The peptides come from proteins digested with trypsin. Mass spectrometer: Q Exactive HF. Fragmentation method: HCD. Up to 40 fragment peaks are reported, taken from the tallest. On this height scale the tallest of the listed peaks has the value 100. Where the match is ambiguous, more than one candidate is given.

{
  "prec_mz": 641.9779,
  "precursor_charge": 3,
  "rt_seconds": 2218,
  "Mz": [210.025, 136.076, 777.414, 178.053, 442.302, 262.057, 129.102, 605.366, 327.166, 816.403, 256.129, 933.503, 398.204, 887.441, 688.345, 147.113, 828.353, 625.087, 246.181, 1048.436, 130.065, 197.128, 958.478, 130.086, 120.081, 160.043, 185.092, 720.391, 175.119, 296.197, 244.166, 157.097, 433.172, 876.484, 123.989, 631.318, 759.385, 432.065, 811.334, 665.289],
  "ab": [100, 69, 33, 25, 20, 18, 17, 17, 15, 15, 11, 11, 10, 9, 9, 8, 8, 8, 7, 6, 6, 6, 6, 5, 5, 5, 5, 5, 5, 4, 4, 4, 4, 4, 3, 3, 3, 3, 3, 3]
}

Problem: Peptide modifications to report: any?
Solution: Modifications to report: none.

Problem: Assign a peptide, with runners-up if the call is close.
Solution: DKNYGSYYGVGDYPVVK (prob. 99%)

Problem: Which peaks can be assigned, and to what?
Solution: {"y1-H2O": 129.10, "y1-NH3": 130.09, "imm Y": 136.08, "y1": 147.11, "y2": 246.18, "internal-PVV": 296.20, "internal-GDYP": 433.17, "y4": 442.30, "y5": 605.37, "b6": 665.29, "y6": 720.39, "y7": 777.41, "b7": 828.35, "y8": 876.48, "y9": 933.50, "b9": 1048.44}

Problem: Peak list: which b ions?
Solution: b6, b7 and b9.